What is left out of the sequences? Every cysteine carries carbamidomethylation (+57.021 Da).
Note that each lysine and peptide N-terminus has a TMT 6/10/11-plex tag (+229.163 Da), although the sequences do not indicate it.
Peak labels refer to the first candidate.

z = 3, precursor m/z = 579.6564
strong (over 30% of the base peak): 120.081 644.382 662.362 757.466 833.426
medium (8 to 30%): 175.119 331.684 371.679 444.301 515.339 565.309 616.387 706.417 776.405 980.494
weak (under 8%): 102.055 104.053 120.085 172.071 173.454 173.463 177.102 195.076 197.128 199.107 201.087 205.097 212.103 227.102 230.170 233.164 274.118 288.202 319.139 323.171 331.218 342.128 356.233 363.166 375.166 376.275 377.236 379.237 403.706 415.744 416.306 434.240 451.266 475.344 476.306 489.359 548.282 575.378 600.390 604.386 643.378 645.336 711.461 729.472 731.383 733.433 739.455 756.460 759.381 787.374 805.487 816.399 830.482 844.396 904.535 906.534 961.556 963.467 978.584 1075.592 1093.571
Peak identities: 175.119 (y1); 288.202 (y2); 451.266 (y3); 565.309 (y4); 662.362 (y5); 331.684 (y5(2+)); 776.405 (y6); 833.426 (y7); 980.494 (y8); 1093.571 (y9); 331.218 (b1); 444.301 (b2); 515.339 (b3); 644.382 (b4); 757.466 (b5); 904.535 (b6); 961.556 (b7); 1075.592 (b8); 434.240 (y3-NH3); 548.282 (y4-NH3); 645.336 (y5-NH3); 323.171 (y5-NH3(2+)); 759.381 (y6-NH3); 816.399 (y7-NH3); 963.467 (y8-NH3); 739.455 (b5-H2O); 416.306 (a2); 616.387 (a4); 729.472 (a5); 172.071 (internal GN); 177.102 (internal FG-CO); 201.087 (internal AE); 205.097 (internal FG); 212.103 (internal NP); 319.139 (internal FGN); 375.166 (internal PNY); 102.055 (imm. E); 120.081 (imm. F); 230.170 (tag ion)
Possible sequences:
- TIAEIFGNPNYLR	secure, 99%
Modified residues: only the fixed ones
Molecular formula: C77[13C]4H126N19[15N]O22
Theoretical neutral mass: 1735.9460 Da
Mass error: +0.8 ppm
Share of listed intensity explained: 82%
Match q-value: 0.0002
Source protein: 26S proteasome non-ATPase regulatory subunit 5 (PSMD5, Q16401)
Position in protein: 468-480
Protein's organism: Homo sapiens

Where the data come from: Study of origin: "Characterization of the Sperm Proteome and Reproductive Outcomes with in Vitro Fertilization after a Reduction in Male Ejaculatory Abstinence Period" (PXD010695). The biological source of the sample is Homo sapiens. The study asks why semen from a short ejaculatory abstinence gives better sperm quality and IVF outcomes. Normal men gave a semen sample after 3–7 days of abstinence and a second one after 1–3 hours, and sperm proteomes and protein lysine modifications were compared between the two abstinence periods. Digested with trypsin. The peptide ions were fragmented by HCD; the mass spectrometer was Orbitrap Fusion.